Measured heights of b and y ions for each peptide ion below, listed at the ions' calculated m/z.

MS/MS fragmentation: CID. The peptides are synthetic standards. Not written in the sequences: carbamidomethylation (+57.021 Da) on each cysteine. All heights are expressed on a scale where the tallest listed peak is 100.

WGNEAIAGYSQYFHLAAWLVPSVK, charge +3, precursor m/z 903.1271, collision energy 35
358.151 ... 2 b3
430.266 ... 17 y4
450.271 ... 1 y8 2+
485.790 ... 1 y9 2+
487.194 ... 3 b4
529.334 ... 5 y5
542.332 ... 2 y10 2+
558.231 ... 5 b5
610.861 ... 4 y11 2+
642.419 ... 6 y6
671.315 ... 6 b6
684.395 ... 2 y12 2+
742.352 ... 5 b7
765.927 ... 5 y13 2+
799.373 ... 2 b8
812.863 ... 5 b14 2+
828.498 ... 12 y7
829.956 ... 6 y14 2+
869.405 ... 5 b15 2+
873.472 ... 18 y15 2+
940.442 ... 6 b17 2+
955.004 ... 8 y16 2+
962.437 ... 3 b9
970.572 ... 7 y9
983.515 ... 59 y17 2+
1019.033 ... 100 y18 2+
1033.481 ... 5 b18 2+
1049.469 ... 1 b10
1075.575 ... 51 y19 2+
1083.656 ... 5 y10
1090.023 ... 6 b19 2+
1111.094 ... 34 y20 2+
1139.558 ... 11 b20 2+
1175.615 ... 11 y21 2+
1177.527 ... 2 b11
1188.084 ... 2 b21 2+
1220.715 ... 2 y11
1232.637 ... 10 y22 2+
1261.147 ... 3 y23 2+
1281.134 ... 2 b23 2+
1367.783 ... 2 y12

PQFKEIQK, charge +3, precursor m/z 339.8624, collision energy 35
147.113 ... 28 y1
194.631 ... 10 y3 2+
226.119 ... 47 b2
251.145 ... 15 b4 2+
259.153 ... 6 y4 2+
275.171 ... 9 y2
315.666 ... 24 b5 2+
323.200 ... 8 y5 2+
372.208 ... 17 b6 2+
373.187 ... 29 b3
388.255 ... 51 y3
396.734 ... 100 y6 2+
436.237 ... 27 b7 2+
460.764 ... 29 y7 2+
501.282 ... 15 b4
517.298 ... 33 y4
630.325 ... 4 b5
645.393 ... 3 y5
743.409 ... 3 b6

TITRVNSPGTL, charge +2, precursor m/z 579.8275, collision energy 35
215.139 ... 11 b2
233.150 ... 20 y2
286.182 ... 2 b5 2+
316.187 ... 2 b3
343.203 ... 2 b6 2+
387.224 ... 84 y4
435.246 ... 3 b8 2+
463.756 ... 2 b9 2+
472.288 ... 7 b4
472.762 ... 2 y9 2+
474.256 ... 25 y5
514.280 ... 52 b10 2+
571.356 ... 75 b5
685.399 ... 31 b6
687.367 ... 3 y7
772.431 ... 100 b7
843.468 ... 1 y8
926.505 ... 8 b9
944.516 ... 28 y9
1027.553 ... 3 b10

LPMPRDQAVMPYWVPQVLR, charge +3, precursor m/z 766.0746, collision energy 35
288.203 ... 1 y2
306.695 ... 6 y5 2+
387.271 ... 2 y3
419.716 ... 2 b7 2+
439.237 ... 2 b4
455.234 ... 3 b8 2+
504.768 ... 26 b9 2+
515.330 ... 4 y4
530.801 ... 2 y8 2+
570.289 ... 55 b10 2+
579.327 ... 66 y9 2+
595.338 ... 4 b5
612.383 ... 100 y5
618.815 ... 20 b11 2+
644.847 ... 32 y10 2+
694.381 ... 4 y11 2+
700.347 ... 29 b12 2+
710.365 ... 6 b6
711.451 ... 36 y6
729.900 ... 4 y12 2+
793.929 ... 39 y13 2+
838.424 ... 3 b7
842.921 ... 76 b14 2+
851.443 ... 3 y14 2+
891.447 ... 4 b15 2+
897.531 ... 43 y7
909.461 ... 5 b8
929.493 ... 5 y15 2+
955.476 ... 4 b16 2+
978.020 ... 10 y16 2+
1005.010 ... 5 b17 2+
1008.530 ... 36 b9
1043.540 ... 5 y17 2+
1060.594 ... 12 y8
1061.552 ... 14 b18 2+
1092.066 ... 2 y18 2+
1139.570 ... 64 b10
1157.647 ... 72 y9
1236.623 ... 3 b11
1288.687 ... 9 y10
1399.686 ... 3 b12
1684.834 ... 2 b14

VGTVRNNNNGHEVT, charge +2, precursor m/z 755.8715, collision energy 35
513.314 ... 2 b5
582.287 ... 11 b11 2+
627.357 ... 1 b6
646.808 ... 77 b12 2+
656.300 ... 2 y6
696.342 ... 100 b13 2+
741.400 ... 2 b7
855.443 ... 3 b8
969.486 ... 4 b9
998.429 ... 1 y9
1026.508 ... 5 b10
1163.566 ... 3 b11

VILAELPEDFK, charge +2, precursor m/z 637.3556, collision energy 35
213.160 ... 26 b2
294.181 ... 18 y2
326.244 ... 24 b3
397.281 ... 17 b4
409.208 ... 16 y3
439.219 ... 2 y7 2+
526.324 ... 46 b5
531.279 ... 59 y9 2+
538.251 ... 4 y4
587.821 ... 6 y10 2+
736.460 ... 1 b7
748.388 ... 56 y6
865.503 ... 3 b8
877.430 ... 64 y7
948.467 ... 61 y8
980.530 ... 9 b9
1061.551 ... 100 y9
1127.598 ... 5 b10

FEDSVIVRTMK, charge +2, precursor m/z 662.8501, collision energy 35
277.118 ... 24 b2
278.153 ... 7 y2
374.231 ... 7 y6 2+
379.201 ... 9 y3
392.145 ... 22 b3
423.765 ... 2 y7 2+
467.281 ... 50 y8 2+
473.753 ... 2 b8 2+
479.177 ... 9 b4
524.795 ... 71 y9 2+
535.302 ... 43 y4
578.246 ... 13 b5
589.316 ... 20 y10 2+
634.370 ... 58 y5
691.330 ... 5 b6
747.455 ... 100 y6
790.398 ... 4 b7
846.523 ... 24 y7
933.555 ... 33 y8
946.499 ... 16 b8
1047.547 ... 13 b9
1048.582 ... 41 y9
1177.625 ... 2 y10
1178.587 ... 29 b10

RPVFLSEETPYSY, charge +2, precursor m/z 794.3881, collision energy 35
254.161 ... 1 b2
269.113 ... 5 y2
353.230 ... 2 b3
432.177 ... 1 y3
500.298 ... 3 b4
529.229 ... 46 y4
530.277 ... 12 b9 2+
578.803 ... 7 b10 2+
613.382 ... 11 b5
630.277 ... 11 y5
660.335 ... 26 b11 2+
700.414 ... 5 b6
703.851 ... 58 b12 2+
759.320 ... 3 y6
829.457 ... 5 b7
888.362 ... 2 y7
958.499 ... 16 b8
975.394 ... 5 y8
1059.547 ... 100 b9
1088.478 ... 2 y9
1235.547 ... 2 y10
1319.663 ... 14 b11
1406.695 ... 1 b12
1431.668 ... 1 y12

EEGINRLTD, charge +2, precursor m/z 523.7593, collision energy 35
235.092 ... 35 y2
259.092 ... 7 b2
316.114 ... 5 b3
348.177 ... 7 y3
366.206 ... 5 y6 2+
394.717 ... 12 y7 2+
429.198 ... 7 b4
457.241 ... 100 b8 2+
459.238 ... 7 y8 2+
504.278 ... 21 y4
618.321 ... 72 y5
699.342 ... 5 b6
731.405 ... 7 y6
788.426 ... 19 y7
812.426 ... 14 b7
913.474 ... 5 b8

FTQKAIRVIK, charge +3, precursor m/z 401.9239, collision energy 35
147.113 ... 7 y1
249.123 ... 11 b2
258.187 ... 2 y4 2+
260.197 ... 2 y2
288.661 ... 3 b5 2+
314.729 ... 2 y5 2+
345.203 ... 3 b6 2+
350.247 ... 15 y6 2+
359.265 ... 8 y3
377.182 ... 2 b3
414.295 ... 20 y7 2+
423.253 ... 6 b7 2+
472.787 ... 10 b8 2+
478.324 ... 29 y8 2+
505.277 ... 5 b4
515.366 ... 33 y4
528.848 ... 53 y9 2+
529.329 ... 100 b9 2+
576.314 ... 4 b5
628.450 ... 4 y5
699.488 ... 10 y6
827.583 ... 3 y7

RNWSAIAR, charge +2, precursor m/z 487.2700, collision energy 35
175.119 ... 79 y1
215.642 ... 2 y4 2+
246.156 ... 11 y2
259.158 ... 2 y5 2+
271.151 ... 11 b2
308.154 ... 1 b5 2+
352.198 ... 3 y6 2+
359.240 ... 9 y3
364.696 ... 4 b6 2+
400.214 ... 11 b7 2+
409.219 ... 3 y7 2+
430.277 ... 21 y4
457.231 ... 15 b3
517.309 ... 24 y5
544.263 ... 8 b4
615.300 ... 50 b5
703.389 ... 47 y6
728.384 ... 85 b6
799.421 ... 100 b7
817.432 ... 80 y7

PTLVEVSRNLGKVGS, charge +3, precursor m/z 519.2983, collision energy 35
199.108 ... 6 b2
262.140 ... 1 y3
280.674 ... 1 y6 2+
312.192 ... 4 b3
390.235 ... 2 y4
411.260 ... 4 b4
415.746 ... 5 y8 2+
441.756 ... 4 b8 2+
447.256 ... 6 y5
459.262 ... 13 y9 2+
498.777 ... 6 b9 2+
508.796 ... 12 y10 2+
540.303 ... 3 b5
555.319 ... 3 b10 2+
560.340 ... 1 y6
573.317 ... 18 y11 2+
583.830 ... 3 b11 2+
622.852 ... 31 y12 2+
639.371 ... 4 b6
647.878 ... 5 b12 2+
674.383 ... 3 y7
679.394 ... 100 y13 2+
697.412 ... 7 b13 2+
725.922 ... 7 b14 2+
726.403 ... 15 b7
729.917 ... 50 y14 2+

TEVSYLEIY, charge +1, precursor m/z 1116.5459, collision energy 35
537.292 ... 38 y4
580.261 ... 19 b5
693.345 ... 10 b6
700.355 ... 1 y5
787.387 ... 2 y6
822.388 ... 28 b7
886.456 ... 2 y7
935.472 ... 100 b8